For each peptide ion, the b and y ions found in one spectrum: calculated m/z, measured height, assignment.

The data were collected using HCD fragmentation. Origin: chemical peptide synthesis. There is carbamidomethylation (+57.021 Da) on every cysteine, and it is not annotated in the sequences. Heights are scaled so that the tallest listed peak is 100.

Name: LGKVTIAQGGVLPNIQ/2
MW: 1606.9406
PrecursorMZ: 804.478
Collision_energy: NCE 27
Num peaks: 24
147.076 18 y1
260.160 20 y2
299.208 3 b3
374.203 2 y3
398.276 5 b4
471.256 100 y4
499.324 6 b5
569.353 1 b12 2+
584.340 17 y5
612.408 14 b6
674.901 13 b14 2+
683.445 8 b7
731.443 14 b15 2+
740.430 3 y7
797.452 5 y8
811.504 12 b8
868.525 3 b9
925.510 6 y9
996.547 6 y10
1024.615 23 b11
1137.699 77 b12
1234.752 1 b13
1348.795 13 b14
1461.879 8 b15

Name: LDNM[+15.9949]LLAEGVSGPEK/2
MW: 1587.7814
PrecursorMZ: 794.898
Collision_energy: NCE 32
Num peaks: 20
147.113 5 y1
229.118 10 b2
276.155 2 y2
343.161 24 b3
373.208 18 y3
430.230 27 y4
490.197 35 b4
517.262 42 y5
603.281 13 b5
616.330 6 y6
673.352 41 y7
716.365 3 b6
787.402 2 b7
802.394 39 y8
873.431 100 y9
986.515 80 y10
1099.599 34 y11
1246.635 5 y12
1360.678 2 y13
1475.705 2 y14

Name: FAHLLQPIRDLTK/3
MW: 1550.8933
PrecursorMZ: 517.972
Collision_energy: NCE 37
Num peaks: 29
147.113 50 y1
219.113 11 b2
248.160 20 y2
291.674 1 b5 2+
355.703 1 b6 2+
356.172 94 b3
361.245 15 y3
404.229 2 b7 2+
421.758 26 y7 2+
469.256 28 b4
476.271 4 y4
485.788 7 y8 2+
542.330 16 y9 2+
582.340 15 b5
596.335 14 b10 2+
598.872 25 y10 2+
632.373 9 y5
652.877 2 b11 2+
667.401 11 y11 2+
702.920 3 y12 2+
710.398 7 b6
745.457 5 y6
807.451 6 b7
842.509 100 y7
920.535 4 b8
970.568 13 y8
1083.652 20 y9
1191.663 1 b10
1196.736 9 y10

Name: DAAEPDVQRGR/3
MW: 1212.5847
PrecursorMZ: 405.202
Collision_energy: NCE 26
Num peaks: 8
187.071 17 b2
258.108 5 b3
308.188 10 y5 2+
365.701 2 y6 2+
414.228 65 y7 2+
478.749 23 y8 2+
514.268 100 y9 2+
549.786 3 y10 2+